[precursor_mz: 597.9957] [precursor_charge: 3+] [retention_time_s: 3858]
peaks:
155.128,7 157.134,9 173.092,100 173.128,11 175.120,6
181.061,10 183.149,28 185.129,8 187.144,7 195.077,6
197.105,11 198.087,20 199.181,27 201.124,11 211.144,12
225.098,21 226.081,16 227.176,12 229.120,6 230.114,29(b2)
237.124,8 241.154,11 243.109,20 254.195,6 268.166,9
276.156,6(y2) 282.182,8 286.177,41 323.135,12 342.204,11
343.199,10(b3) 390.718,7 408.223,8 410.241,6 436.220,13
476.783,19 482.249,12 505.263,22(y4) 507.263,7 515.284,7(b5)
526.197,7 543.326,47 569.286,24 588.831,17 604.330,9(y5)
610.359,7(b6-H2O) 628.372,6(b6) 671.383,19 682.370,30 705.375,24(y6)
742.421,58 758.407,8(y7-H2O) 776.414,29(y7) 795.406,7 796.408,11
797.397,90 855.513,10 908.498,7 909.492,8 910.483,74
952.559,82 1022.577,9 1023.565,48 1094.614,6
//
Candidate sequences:
- TQLATLTSSLATVTQEK (prob. 90%)
Modified residues: none | Elemental formula: C76H134N20O29 | Precursor error: +1.5 ppm | Matched intensity: 13% | Bonds covered: 9 of 16 | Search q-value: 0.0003 | Organism: Homo sapiens | Measured neutral mass: 1790.965 Da | Residues the ladder does not order: T1-Q2, A4-T5, T7-L10, T14-Q15, E16-K17

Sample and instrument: The sample was obtained from Homo sapiens. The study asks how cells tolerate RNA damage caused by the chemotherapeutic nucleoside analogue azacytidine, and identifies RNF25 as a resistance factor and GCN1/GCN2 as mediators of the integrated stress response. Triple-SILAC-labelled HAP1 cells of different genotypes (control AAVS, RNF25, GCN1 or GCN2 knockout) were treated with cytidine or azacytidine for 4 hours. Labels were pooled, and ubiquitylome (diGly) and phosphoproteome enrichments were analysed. The digesting enzyme was trypsin. Note that the data were acquired on Q Exactive Plus with HCD fragmentation.